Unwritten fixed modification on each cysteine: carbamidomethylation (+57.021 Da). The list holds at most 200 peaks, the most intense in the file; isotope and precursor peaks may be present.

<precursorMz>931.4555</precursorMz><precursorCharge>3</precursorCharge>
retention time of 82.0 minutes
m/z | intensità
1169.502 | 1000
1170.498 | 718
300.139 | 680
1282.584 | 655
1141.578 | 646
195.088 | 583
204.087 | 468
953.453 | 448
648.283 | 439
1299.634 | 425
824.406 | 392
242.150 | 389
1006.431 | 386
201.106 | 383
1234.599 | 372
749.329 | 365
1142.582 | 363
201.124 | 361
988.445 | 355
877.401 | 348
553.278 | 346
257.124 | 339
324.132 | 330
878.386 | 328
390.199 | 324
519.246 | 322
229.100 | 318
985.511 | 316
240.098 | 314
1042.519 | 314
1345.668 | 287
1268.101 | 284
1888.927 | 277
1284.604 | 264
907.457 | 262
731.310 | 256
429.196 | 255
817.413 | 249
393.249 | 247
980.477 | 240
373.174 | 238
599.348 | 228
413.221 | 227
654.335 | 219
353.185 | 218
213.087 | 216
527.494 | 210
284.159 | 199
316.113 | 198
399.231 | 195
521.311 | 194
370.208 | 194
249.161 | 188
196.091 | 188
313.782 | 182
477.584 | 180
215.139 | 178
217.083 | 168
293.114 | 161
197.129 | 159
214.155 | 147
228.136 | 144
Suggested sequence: LAEDLQTDVGVIQQLYEQTEENEK, fairly high, 90%
Modified residues: none
Formula: C119H190N30O47
Monoisotopic mass: 2791.3400 Da
Precursor mass error: +1.7 ppm
Cleavages seen: 11 of 23
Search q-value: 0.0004
Precursor neutral mass: 2791.345 Da
Fragment ions: 390.199: y3 | 519.246: y4 | 648.283: y5 | 749.329: y6 | 877.401: y7 | 1006.431: y8 | 1169.502: y9 | 1282.584: y10 | 429.196: b4 | 1042.519: b10 | 1141.578: b11 | 373.174: y3-NH3 | 731.310: y6-H2O | 1888.927: y16-H2O | 316.113: int AED | 370.208: int IQQ | 1142.582: b11 iso1 | 1170.498: y9 iso1

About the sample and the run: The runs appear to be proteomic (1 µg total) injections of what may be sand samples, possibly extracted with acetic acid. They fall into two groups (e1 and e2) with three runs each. Proteins were subjected to digestion with trypsin. Fragmentation technique: HCD.